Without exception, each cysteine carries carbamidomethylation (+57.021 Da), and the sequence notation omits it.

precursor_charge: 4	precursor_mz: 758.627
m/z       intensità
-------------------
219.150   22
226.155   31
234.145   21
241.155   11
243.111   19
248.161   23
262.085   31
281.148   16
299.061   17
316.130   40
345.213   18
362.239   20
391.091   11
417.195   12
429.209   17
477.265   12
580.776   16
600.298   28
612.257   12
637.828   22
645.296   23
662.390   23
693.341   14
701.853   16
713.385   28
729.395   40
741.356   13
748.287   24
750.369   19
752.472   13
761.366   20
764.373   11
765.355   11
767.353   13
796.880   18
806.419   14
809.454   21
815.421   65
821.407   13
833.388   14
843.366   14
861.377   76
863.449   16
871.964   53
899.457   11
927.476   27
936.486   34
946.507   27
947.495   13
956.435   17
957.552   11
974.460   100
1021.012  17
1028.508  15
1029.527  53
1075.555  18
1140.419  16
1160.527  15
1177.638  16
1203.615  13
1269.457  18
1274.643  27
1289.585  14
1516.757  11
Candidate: (+43.01)-SMGGKEDLIWELLNQAQEHFGKDKSK
Estimated confidence: 0.99
Modifications: carbamylation on the N-terminus
Calculated monoisotopic mass: 3030.4869 Da
Matched intensity: 65%
Bonds covered: 18 of 25
Protein match: Serotransferrin (TF, P02787)
Location: 274-299
Order not fixed by the main ion series: S1-M2, G3-D7, G21-K22, S25-K26
Annotated peaks: 234.15 y2, 243.11 int NQ, 262.09 b2, 316.13 int WE, 345.21 y3-NH3, 362.24 y3, 477.27 y4, 580.78 b10 2+, 637.83 y11 2+, 645.30 b11 2+, 662.39 y6, 693.34 y12-NH3 2+, 701.85 y12 2+, 748.29 b7, 750.37 y13-NH3 2+, 806.42 y14-H2O 2+, 809.45 y7, 815.42 y14 2+, 833.39 a8, 843.37 b8-H2O, 861.38 b8, 863.45 y15-NH3 2+, 871.96 y15 2+, 927.48 y16-H2O 2+, 936.49 y16 2+, 946.51 y8, 974.46 b9, 1021.01 y17-NH3 2+, 1029.53 y17 2+, 1075.56 y9, 1160.53 b10, 1203.62 y10, 1274.64 y11, 1289.59 b11, 1516.76 y13

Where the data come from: Derived from Homo sapiens. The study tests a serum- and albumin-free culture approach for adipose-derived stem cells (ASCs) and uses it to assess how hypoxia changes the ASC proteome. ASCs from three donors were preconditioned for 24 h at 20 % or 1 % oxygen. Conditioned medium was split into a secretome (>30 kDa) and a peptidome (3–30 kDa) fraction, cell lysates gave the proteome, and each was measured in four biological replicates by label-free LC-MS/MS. Sample details: strain: primary adipose-derived stem cells; medium: StemPro E8 serum- and albumin-free medium; time: 24 h preconditioning; method: nanoUPLC C18 reversed phase, Q Exactive Plus, positive mode, label-free. Protease for the digest: trypsin. Peptides were fragmented with HCD.